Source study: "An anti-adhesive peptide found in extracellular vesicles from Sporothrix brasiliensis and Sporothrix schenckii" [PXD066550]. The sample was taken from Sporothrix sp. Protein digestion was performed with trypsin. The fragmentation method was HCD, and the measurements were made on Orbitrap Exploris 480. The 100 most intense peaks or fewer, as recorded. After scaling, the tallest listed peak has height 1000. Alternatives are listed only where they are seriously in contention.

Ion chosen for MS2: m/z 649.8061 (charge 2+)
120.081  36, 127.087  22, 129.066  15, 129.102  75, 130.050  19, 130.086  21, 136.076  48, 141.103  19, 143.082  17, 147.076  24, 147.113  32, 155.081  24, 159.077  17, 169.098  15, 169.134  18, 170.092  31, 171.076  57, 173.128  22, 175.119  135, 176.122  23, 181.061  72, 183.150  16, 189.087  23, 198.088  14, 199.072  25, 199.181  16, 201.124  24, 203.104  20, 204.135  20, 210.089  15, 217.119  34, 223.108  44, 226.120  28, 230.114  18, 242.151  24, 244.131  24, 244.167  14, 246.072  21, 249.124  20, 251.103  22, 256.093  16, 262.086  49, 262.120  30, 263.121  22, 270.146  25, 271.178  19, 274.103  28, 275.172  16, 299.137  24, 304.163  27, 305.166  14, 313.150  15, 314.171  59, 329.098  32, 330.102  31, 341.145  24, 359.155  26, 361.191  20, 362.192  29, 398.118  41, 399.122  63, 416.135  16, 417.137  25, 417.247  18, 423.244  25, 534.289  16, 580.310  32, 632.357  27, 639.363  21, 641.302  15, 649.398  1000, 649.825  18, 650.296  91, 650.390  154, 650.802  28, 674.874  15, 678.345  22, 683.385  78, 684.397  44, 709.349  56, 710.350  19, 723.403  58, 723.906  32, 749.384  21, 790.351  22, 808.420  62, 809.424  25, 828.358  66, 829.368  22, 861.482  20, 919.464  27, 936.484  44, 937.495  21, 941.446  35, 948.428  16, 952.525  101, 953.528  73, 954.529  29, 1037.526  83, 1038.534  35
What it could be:
1. NM(ox)TQVEYIER	secure, 99%
Modifications: oxidation on M2
Molecular formula: C54H87N15O20S
Calculated monoisotopic mass: 1297.5973 Da
Share of listed intensity explained: 18%
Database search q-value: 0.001
Annotation: 136.076 -> immonium Y; 175.119 -> y_1; 176.122 -> y_1 isotope; 198.088 -> b_2-64; 262.086 -> b_2; 299.137 -> b_3-64; 304.163 -> y_2; 417.247 -> y_3; 580.310 -> y_4; 641.302 -> parent-17^2; 709.349 -> y_5; 710.350 -> y_5 isotope; 808.420 -> y_6; 809.424 -> y_6 isotope; 919.464 -> y_7-17; 936.484 -> y_7; 937.495 -> y_7 isotope; 1037.526 -> y_8; 1038.534 -> y_8 isotope